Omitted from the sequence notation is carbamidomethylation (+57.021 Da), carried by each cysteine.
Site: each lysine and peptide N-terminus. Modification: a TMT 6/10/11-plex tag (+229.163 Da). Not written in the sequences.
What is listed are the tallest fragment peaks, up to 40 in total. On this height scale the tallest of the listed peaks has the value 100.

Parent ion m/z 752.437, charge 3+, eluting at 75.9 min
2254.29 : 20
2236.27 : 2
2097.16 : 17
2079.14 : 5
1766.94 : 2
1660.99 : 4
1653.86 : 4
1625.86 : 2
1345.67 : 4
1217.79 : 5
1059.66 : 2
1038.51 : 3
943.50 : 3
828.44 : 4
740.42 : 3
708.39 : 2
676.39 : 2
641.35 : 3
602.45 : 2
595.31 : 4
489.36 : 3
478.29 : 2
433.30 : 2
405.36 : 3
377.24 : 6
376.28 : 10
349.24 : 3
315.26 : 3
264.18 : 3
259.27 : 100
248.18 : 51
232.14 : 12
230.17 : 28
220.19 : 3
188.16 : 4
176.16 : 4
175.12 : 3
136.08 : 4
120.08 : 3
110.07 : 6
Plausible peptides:
1. FW(diox)LSQDKEELLK (90%)
Modifications: dioxidation on W2 | Elemental formula: C96[13C]12H170N19[15N]3O29 | Monoisotopic mass: 2254.2818 Da | Explained intensity: 24% | Cleavages seen: 7 of 11 | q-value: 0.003 | Source protein: S-ribosylhomocysteine lyase (luxS, O34667) | Position in protein: 143-154 | Species: Bacillus subtilis | Stretches of unproven order: S4-D6, K7-E9
Peak assignments:
- imm(F), 120.08
- cleaved tag, 230.17
- a1, 349.24
- y1, 376.28
- b1, 377.24
- y2, 489.36
- b2, 595.31
- y3, 602.45
- b3, 708.39
- b6, 1038.51
- y6, 1217.79
- a9, 1625.86
- b9, 1653.86
- y10, 1660.99
- b10, 1766.94

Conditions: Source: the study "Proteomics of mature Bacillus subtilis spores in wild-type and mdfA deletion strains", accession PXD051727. The sample material stems from Bacillus subtilis PY79. Peptides were produced with trypsin as the protease. Analysis was carried out on Orbitrap Fusion.